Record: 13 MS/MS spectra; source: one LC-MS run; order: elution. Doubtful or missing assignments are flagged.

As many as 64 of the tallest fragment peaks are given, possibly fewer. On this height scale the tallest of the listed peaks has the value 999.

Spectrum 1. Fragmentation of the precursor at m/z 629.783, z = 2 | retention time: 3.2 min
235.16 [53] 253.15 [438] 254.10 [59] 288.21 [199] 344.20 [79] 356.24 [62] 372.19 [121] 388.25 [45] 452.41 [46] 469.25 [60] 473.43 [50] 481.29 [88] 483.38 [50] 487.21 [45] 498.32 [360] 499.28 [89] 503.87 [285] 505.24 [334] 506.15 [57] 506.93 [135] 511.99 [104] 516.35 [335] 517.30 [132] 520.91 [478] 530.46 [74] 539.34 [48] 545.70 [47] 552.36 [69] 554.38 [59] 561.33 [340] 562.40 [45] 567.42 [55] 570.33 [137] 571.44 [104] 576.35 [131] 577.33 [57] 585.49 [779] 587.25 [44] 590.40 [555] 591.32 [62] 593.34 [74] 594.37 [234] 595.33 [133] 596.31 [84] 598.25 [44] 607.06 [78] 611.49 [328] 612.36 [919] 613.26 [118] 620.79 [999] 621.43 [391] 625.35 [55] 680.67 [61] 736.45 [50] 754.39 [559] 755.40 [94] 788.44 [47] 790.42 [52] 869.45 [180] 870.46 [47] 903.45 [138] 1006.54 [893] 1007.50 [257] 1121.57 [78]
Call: HDHDERLHEA
Confidence: 0.99
Intensity explained: 53%
Protein match: Aminoacylase-1 (ACY1, Q03154)
Assigned peaks: b2-H2O (235.16), b2 (253.15), y3 (356.24), b3-H2O (372.19), y4 (469.25), b4-H2O (487.21), y8(2+) (503.87), b4 (505.24), b4 isotope (506.15), b8(2+) (520.91), y9(2+) (561.33), b9(2+) (585.49), precursor-H2O(2+) (620.79), y5 (625.35), y6-H2O (736.45), y6 (754.39), y6 isotope (755.40), b6 (790.42), y7 (869.45), y7 isotope (870.46), b7 (903.45), y8 (1006.54), y8 isotope (1007.50), y9 (1121.57)

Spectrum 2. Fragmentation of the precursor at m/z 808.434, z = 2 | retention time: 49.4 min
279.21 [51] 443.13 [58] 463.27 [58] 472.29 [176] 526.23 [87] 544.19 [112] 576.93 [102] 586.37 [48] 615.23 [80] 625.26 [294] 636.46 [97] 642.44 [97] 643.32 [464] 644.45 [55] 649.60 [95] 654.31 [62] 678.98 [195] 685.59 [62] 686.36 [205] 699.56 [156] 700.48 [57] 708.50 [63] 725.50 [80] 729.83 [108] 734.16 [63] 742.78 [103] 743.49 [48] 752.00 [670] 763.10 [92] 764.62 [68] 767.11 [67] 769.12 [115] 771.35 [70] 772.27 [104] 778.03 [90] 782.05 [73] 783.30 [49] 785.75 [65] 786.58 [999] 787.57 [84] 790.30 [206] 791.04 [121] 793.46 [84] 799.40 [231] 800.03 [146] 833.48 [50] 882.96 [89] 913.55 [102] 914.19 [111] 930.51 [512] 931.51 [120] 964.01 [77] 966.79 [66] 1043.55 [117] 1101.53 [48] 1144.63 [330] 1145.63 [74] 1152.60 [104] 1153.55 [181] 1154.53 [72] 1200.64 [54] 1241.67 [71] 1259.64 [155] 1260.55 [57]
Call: TVRDTLPSC[Carbamidomethyl]AVRAGL
Confidence: 0.99
Intensity explained: 32%
Protein match: N-acetylmuramoyl-L-alanine amidase (PGLYRP2, Q96PD5)
Assigned peaks: b4 (472.29), y6 (586.37), b12(2+) (678.98), b6 (686.36), y13-H2O(2+) (699.56), y13(2+) (708.50), b7 (783.30), precursor-H2O(2+) (799.40), y8 (833.48), y9-NH3 (913.55), y9 (930.51), y9 isotope (931.51), y10 (1043.55), b10 (1101.53), y11 (1144.63), y11 isotope (1145.63), b11 (1200.64), y12-H2O (1241.67), y12 (1259.64), y12 isotope (1260.55)

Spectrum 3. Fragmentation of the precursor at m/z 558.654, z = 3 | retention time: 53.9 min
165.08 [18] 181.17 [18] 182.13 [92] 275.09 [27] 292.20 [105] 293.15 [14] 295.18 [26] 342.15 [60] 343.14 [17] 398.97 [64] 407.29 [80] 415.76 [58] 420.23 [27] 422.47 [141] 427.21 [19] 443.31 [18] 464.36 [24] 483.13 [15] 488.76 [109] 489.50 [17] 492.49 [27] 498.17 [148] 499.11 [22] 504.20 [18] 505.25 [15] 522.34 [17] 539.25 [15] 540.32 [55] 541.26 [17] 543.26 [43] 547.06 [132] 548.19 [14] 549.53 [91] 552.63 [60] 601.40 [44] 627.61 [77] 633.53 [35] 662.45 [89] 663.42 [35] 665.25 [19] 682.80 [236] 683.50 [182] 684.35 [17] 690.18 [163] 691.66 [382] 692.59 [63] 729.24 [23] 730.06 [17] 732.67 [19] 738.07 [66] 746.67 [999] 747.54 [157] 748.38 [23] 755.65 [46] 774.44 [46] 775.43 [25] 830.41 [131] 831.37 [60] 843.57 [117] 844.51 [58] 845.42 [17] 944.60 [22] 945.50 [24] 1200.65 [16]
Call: YQQKPGQPPKLLIY via the M+1 peak
Confidence: 0.99
Intensity explained: 56%
Protein match: Immunoglobulin kappa variable 4-1 (IGKV4-1, P06312)
Assigned peaks: y1 (182.13), b2 (292.20), y2 (295.18), b7(2+) (415.76), b3 (420.23), y7(2+) (422.47), b8(2+) (464.36), b13(3+) (498.17), y11(2+) (627.61), b11(2+) (633.53), b12(2+) (690.18), y12(2+) (691.66), b13(2+) or y6 (746.67), y13(2+) (755.65), b7 (830.41), b7 isotope (831.37), y7 (843.57), y7 isotope (844.51)

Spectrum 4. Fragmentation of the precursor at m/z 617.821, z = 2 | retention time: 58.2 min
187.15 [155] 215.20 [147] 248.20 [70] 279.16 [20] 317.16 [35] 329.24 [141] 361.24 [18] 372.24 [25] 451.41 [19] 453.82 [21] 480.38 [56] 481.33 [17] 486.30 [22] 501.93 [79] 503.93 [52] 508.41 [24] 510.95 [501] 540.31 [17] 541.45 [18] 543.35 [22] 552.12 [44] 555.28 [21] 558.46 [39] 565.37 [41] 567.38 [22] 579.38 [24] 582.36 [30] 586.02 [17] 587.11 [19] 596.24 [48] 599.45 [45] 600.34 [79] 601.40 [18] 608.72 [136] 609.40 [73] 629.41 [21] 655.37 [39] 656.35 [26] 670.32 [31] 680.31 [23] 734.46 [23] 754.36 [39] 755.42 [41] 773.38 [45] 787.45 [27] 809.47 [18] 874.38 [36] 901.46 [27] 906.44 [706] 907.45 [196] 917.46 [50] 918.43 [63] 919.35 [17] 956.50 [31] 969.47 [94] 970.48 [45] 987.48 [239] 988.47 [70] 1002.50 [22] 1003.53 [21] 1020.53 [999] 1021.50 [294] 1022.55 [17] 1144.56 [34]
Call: TINPEDGFIKT
Confidence: 0.99
Intensity explained: 74%
Protein match: Cadherin-11 (CDH11, P55287)
Assigned peaks: a2 (187.15), b2 (215.20), y2 (248.20), b3 (329.24), y3 (361.24), y8(2+) (453.82), y4 (508.41), y9(2+) (510.95), b5 (555.28), y5 (565.37), y10(2+) (567.38), precursor-H2O(2+) (608.72), b6 (670.32), y6 (680.31), b8 (874.38), y8 (906.44), y8 isotope (907.45), b9-H2O (969.47), b9 (987.48), b9 isotope (988.47), y9-H2O (1002.50), y9 (1020.53), y9 isotope (1021.50)

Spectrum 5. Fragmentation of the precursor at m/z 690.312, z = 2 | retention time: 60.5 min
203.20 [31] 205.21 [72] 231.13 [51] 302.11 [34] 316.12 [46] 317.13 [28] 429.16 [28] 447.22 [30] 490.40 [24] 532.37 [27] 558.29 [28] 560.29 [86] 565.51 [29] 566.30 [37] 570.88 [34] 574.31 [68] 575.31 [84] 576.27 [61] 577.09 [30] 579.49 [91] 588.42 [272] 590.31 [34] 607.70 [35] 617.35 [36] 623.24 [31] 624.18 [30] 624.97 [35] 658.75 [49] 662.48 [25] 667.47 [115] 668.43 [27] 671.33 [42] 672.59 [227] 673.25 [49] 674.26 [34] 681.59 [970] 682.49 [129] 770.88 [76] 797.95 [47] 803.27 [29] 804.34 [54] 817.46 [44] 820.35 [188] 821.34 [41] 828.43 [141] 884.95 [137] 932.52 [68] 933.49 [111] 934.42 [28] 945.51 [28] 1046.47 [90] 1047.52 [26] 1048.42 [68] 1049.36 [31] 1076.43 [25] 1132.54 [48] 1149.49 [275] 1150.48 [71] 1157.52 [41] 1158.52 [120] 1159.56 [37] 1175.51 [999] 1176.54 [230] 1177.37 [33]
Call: VMTDLEDKNEW
Confidence: 0.99
Intensity explained: 72%
Protein match: Vesicular integral-membrane protein VIP36 (LMAN2, Q12907)
Assigned peaks: a2 (203.20), y1 (205.21), b2 (231.13), y2-H2O (316.12), b4-H2O (429.16), b4 (447.22), y4-H2O (558.29), b5 (560.29), y9(2+) (575.31), y4 (576.27), y4 isotope (577.09), b10(2+) (588.42), b6-H2O (671.33), y5-H2O (673.25), precursor-H2O(2+) (681.59), y6-NH3 (803.27), b7 (804.34), y6 (820.35), y6 isotope (821.34), b8 (932.52), y7 (933.49), y7 isotope (934.42), b9 (1046.47), b9 isotope (1047.52), y8 (1048.42), y8 isotope (1049.36), y9-NH3 (1132.54), y9 (1149.49), y9 isotope (1150.48), b10-H2O (1157.52), b10-NH3 (1158.52), b10-NH3 isotope (1159.56), b10 (1175.51), b10 isotope (1176.54)

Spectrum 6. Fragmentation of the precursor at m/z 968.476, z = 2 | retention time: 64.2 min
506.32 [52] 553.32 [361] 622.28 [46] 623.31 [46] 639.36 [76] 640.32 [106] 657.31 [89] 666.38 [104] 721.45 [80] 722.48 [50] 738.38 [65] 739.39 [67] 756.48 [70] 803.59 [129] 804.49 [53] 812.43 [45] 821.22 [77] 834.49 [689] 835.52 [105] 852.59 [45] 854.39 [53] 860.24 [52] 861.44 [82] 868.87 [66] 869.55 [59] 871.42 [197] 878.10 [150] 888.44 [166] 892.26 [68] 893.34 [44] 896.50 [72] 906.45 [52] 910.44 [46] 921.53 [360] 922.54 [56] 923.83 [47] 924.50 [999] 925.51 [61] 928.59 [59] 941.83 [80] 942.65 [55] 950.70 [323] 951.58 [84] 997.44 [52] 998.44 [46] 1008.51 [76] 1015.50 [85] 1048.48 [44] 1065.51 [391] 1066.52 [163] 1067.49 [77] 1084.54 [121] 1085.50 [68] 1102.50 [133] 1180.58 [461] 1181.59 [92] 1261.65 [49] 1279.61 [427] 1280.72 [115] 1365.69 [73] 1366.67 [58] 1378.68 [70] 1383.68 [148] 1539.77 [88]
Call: TLDNNVVN[Deamidated]GSSPAIRTNY
Confidence: 0.99
Intensity explained: 62%
Protein match: Thrombospondin-1 (THBS1, P07996)
Assigned peaks: y4 (553.32), b6-H2O (639.36), b6-NH3 (640.32), b6 (657.31), y5 (666.38), b7-H2O (738.38), b7-NH3 (739.39), b7 (756.48), y7 (834.49), y7 isotope (835.52), b8-NH3 (854.39), y16(2+) (861.44), b8 (871.42), b17(2+) (878.10), b9-H2O (910.44), y8 (921.53), y8 isotope (922.54), b9 (928.59), b10-H2O (997.44), y9 (1008.51), b10 (1015.50), y10-NH3 (1048.48), y10 (1065.51), y10 isotope (1066.52), b11-H2O (1084.54), b11 (1102.50), y11 (1180.58), y12-H2O (1261.65), y12 (1279.61), y12 isotope (1280.72), b14-H2O (1365.69), y13 (1378.68), b14 (1383.68), b15 (1539.77)

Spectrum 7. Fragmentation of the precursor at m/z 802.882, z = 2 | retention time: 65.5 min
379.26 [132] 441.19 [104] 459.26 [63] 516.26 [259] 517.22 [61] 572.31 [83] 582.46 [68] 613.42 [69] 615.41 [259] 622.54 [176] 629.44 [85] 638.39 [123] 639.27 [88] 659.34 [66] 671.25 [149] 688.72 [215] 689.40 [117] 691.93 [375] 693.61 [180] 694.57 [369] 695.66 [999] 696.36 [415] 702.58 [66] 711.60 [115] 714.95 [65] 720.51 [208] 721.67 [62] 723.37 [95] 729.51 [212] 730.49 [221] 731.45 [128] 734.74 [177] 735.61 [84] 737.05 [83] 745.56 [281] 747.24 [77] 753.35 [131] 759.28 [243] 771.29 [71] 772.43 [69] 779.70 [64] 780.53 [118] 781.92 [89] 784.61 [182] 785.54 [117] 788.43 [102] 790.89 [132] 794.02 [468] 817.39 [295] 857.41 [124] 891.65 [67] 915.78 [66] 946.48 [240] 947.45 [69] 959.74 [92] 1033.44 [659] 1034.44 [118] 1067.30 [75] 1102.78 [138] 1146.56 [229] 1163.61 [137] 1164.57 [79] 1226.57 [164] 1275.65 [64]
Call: N[Deamidated]LTELSESDVHRGF
Confidence: 0.98
Intensity explained: 46%
Protein match: Kallistatin (SERPINA4, P29622)
Assigned peaks: y3 (379.26), b4-H2O (441.19), b4 (459.26), y4 (516.26), b5 (572.31), y5 (615.41), y11(2+) (638.39), b6 (659.34), b12(2+) (691.93), b13(2+) (720.51), y6 (730.49), y6 isotope (731.45), y13(2+) (745.56), b7-NH3 (771.29), b7 (788.43), precursor-H2O(2+) (794.02), y7 (817.39), b8-H2O (857.41), y8 (946.48), y8 isotope (947.45), y9 (1033.44), y9 isotope (1034.44), y10 (1146.56), b11 (1226.57), y11 (1275.65)

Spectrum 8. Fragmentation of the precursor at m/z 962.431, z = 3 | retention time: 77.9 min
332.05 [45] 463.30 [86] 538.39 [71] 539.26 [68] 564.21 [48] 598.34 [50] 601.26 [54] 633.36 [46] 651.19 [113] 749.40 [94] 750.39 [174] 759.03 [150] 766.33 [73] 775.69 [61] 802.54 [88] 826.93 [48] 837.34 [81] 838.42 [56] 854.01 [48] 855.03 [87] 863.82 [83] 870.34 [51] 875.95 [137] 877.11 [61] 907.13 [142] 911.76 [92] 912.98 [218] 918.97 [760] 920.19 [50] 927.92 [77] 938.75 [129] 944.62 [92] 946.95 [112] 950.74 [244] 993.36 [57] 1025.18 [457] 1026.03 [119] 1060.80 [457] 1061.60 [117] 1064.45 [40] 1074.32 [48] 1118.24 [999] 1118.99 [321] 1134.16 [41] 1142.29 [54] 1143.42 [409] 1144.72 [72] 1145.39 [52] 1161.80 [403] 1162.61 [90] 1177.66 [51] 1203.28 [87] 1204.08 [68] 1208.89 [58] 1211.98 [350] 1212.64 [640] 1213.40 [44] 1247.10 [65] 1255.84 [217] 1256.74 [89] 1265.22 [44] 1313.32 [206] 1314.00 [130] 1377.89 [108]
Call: KDILQSC[Carbamidomethyl]QTSEEC[Carbamidomethyl]ELARAN[Deamidated]STSDEL
Confidence: 0.95
Intensity explained: 60%
Protein match: Multiple inositol polyphosphate phosphatase 1 (MINPP1, Q9UNW1)
Assigned peaks: y4 (463.30), y5 (564.21), b5 (598.34), y6-H2O (633.36), y6 (651.19), y7-NH3 (749.40), y7 (766.33), y8 (837.34), y8 isotope (838.42), y15-H2O(2+) (854.01), b14(2+) (855.03), b23(3+) (875.95), b15(2+) (911.76), b24(3+) (918.97), b16(2+) (946.95), y9 (993.36), b17(2+) (1025.18), b18(2+) (1060.80), y10 (1064.45), b19(2+) (1118.24), b10-H2O (1143.42), b20(2+) (1161.80), y11 (1177.66), b21-H2O(2+) (1203.28), b21(2+) (1211.98), b22(2+) (1255.84), y22(2+) (1265.22), b23(2+) (1313.32), b24(2+) (1377.89)

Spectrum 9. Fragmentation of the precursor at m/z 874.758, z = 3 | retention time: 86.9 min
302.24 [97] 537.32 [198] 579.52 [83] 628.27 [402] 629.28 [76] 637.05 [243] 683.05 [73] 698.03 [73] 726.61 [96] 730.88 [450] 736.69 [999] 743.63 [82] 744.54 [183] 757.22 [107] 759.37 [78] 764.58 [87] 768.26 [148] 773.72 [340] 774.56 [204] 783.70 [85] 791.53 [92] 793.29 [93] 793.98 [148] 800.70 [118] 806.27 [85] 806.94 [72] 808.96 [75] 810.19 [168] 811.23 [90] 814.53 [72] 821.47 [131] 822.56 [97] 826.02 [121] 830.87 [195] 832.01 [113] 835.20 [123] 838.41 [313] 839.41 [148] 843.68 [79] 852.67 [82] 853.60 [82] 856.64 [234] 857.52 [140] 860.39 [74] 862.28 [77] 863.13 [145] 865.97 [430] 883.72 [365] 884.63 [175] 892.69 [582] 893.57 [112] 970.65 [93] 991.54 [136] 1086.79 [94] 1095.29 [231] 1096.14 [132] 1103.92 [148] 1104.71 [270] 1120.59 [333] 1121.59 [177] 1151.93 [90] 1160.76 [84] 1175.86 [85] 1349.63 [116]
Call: RDEAERIMRDSPVIDGHNDLPW via the M+1 peak
Confidence: 0.90
Intensity explained: 34%
Protein match: Dipeptidase 1 (DPEP1, P16444)
Assigned peaks: y2 (302.24), b9(2+) (579.52), b10(2+) (637.05), b18(3+) (698.03), b19(3+) (736.69), b6 (757.22), b14-H2O(2+) (826.02), b14(2+) (835.20), y7 (838.41), y7 isotope (839.41), b15-H2O(2+) (883.72), b15(2+) (892.69), b19(2+) (1103.92), b20(2+) (1160.76), y20(2+) (1175.86), y12 (1349.63)

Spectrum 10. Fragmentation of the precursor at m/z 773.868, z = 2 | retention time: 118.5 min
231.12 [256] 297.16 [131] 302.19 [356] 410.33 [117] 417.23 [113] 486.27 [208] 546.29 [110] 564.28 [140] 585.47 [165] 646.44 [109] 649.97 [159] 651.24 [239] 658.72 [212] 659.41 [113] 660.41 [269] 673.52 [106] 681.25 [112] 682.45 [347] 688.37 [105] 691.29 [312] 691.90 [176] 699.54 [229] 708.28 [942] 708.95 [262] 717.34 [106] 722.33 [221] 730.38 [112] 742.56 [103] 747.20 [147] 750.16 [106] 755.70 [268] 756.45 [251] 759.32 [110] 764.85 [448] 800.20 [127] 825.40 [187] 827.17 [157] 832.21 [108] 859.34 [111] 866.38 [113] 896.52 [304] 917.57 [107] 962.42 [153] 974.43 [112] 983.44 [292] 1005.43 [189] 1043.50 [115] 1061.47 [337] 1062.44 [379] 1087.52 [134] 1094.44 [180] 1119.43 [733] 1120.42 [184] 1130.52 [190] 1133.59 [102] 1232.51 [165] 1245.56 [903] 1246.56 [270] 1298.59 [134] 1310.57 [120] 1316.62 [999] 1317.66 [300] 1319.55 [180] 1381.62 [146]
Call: ETGDTFPDVVAIAPD
Confidence: 0.99
Intensity explained: 36%
Protein match: N-acetylmuramoyl-L-alanine amidase (PGLYRP2, Q96PD5)
Assigned peaks: y2 or b2 (231.12), y3 (302.19), y5 (486.27), y6 (585.47), b6 (651.24), b7-H2O (730.38), precursor-H2O(2+) (764.85), y9 (896.52), b9 (962.42), y10 or b10-H2O (1043.50), b10 (1061.47), b12 (1245.56), b12 isotope (1246.56), b13-H2O or y13-H2O (1298.59), y13 (1316.62), y13 isotope (1317.66)

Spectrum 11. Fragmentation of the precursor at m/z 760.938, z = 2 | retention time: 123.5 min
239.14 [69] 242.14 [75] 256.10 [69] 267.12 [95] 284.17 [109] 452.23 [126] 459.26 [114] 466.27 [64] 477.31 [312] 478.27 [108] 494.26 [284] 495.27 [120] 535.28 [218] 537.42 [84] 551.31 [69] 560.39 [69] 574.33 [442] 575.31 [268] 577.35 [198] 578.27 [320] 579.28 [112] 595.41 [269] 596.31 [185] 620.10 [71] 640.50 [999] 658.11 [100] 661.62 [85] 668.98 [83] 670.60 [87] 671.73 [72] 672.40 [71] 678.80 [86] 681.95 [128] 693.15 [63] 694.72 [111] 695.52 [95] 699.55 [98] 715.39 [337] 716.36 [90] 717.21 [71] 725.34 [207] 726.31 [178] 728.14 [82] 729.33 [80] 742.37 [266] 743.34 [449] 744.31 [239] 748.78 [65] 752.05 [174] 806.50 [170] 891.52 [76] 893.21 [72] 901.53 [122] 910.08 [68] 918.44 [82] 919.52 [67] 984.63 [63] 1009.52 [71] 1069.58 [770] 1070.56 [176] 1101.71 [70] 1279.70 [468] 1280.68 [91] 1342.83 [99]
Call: LQPLPAWPIKVVC[Carbamidomethyl]
Confidence: 0.90
Intensity explained: 37%
Protein match: Lysosomal Pro-X carboxypeptidase (PRCP, P42785)
Assigned peaks: b2 (242.14), b4 (452.23), y9(2+) (535.28), y11(2+) (640.50), y6 (715.39), y6 isotope (716.36), precursor-H2O(2+) (752.05), b7 (806.50), y7 (901.53), y9 (1069.58), y9 isotope (1070.56), y11 (1279.70), y11 isotope (1280.68), b12 (1342.83)

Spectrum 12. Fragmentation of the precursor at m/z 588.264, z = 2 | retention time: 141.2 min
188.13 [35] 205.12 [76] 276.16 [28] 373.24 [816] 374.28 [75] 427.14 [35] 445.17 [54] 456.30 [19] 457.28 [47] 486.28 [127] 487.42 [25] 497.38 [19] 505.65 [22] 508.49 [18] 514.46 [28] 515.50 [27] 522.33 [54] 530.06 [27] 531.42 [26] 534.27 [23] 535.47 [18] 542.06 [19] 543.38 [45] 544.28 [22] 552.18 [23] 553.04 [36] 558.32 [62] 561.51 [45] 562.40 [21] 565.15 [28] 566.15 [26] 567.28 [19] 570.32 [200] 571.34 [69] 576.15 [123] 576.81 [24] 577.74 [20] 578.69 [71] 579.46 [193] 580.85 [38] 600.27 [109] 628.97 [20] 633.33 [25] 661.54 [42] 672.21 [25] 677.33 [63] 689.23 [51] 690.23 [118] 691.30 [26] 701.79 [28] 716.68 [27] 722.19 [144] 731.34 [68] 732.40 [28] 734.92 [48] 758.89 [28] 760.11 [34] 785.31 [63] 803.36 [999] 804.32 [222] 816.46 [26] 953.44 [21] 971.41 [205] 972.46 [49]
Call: EWEMGGLPAW
Confidence: 0.99
Intensity explained: 69%
Protein match: Beta-galactosidase (GLB1, P16278)
Assigned peaks: y1 (205.12), y2 (276.16), y3 (373.24), y3 isotope (374.28), b3-H2O (427.14), b3 (445.17), y4 (486.28), y4 isotope (487.42), y5 (543.38), b4 (576.15), precursor-H2O(2+) (579.46), y6 (600.27), b5 (633.33), b6-H2O (672.21), b6 (690.23), b6 isotope (691.30), y7 (731.34), y7 isotope (732.40), b7-H2O (785.31), b7 (803.36), b7 isotope (804.32), b9-H2O (953.44), b9 (971.41), b9 isotope (972.46)

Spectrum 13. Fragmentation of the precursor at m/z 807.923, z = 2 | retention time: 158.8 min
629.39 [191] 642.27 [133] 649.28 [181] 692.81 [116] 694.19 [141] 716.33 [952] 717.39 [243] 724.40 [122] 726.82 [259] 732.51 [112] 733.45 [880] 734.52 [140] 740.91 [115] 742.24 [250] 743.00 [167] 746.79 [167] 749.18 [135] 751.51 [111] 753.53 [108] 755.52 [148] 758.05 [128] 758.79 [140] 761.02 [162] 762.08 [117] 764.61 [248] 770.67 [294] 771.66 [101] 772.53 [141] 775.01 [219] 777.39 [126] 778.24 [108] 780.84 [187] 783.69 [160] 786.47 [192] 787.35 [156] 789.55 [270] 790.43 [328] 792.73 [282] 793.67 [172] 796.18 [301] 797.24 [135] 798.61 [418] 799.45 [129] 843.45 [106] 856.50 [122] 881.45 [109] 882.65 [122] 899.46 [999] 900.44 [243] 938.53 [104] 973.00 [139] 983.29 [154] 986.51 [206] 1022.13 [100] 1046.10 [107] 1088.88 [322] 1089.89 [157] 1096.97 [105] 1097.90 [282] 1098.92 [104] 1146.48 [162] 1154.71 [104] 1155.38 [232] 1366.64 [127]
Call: GVALGDSWISPVDSVL
Confidence: 0.60
Close rivals: another sequence or form (confidence 0.40)
Assigned peaks: y6 (629.39), y7 (716.33), y7 isotope (717.39), b8 (786.47), precursor-H2O(2+) (798.61), b9-H2O (881.45), b9 (899.46), b9 isotope (900.44), b10 (986.51), b14-H2O (1366.64)

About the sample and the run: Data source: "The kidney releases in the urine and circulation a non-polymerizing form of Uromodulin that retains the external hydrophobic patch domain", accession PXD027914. This one is from Homo sapiens. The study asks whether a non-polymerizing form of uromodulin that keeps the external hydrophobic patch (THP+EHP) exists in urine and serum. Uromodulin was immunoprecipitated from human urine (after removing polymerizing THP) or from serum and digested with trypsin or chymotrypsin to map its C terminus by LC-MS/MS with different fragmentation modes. Conditions of this sample: method: Orbitrap Fusion Lumos, chymotrypsin digest, CID. Protease: chymotrypsin. Fragmentation: CID. Expect fragment mass errors of up to 0.5 m/z.